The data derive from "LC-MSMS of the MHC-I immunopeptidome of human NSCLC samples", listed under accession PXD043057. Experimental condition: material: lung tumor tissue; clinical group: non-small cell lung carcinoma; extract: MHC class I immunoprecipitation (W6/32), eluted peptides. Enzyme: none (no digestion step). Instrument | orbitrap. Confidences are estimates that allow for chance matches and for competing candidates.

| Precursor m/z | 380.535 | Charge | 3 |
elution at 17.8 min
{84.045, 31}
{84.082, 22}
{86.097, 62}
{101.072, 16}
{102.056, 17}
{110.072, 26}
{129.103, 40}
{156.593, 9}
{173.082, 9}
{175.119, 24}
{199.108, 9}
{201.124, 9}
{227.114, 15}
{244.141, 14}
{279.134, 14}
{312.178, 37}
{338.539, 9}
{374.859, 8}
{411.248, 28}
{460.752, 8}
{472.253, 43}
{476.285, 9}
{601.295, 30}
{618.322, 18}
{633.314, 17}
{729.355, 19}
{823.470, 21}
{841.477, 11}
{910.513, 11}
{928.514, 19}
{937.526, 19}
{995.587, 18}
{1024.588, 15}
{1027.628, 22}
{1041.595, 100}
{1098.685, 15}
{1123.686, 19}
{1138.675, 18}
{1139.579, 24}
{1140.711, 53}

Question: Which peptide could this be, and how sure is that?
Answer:
- SRIDEQVHR, probability 99%

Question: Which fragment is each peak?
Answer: imm(E-H2O) (84.05), imm(L/I) (86.10), imm(Q) (101.07), imm(E) (102.06), imm(H) (110.07), y2^2 (156.59), y1 (175.12), b2-NH3 (227.11), b2 (244.14), y2 (312.18), p-NH3^3 (374.86), y3 (411.25), b4 (472.25), b5 (601.30), b6 (729.36)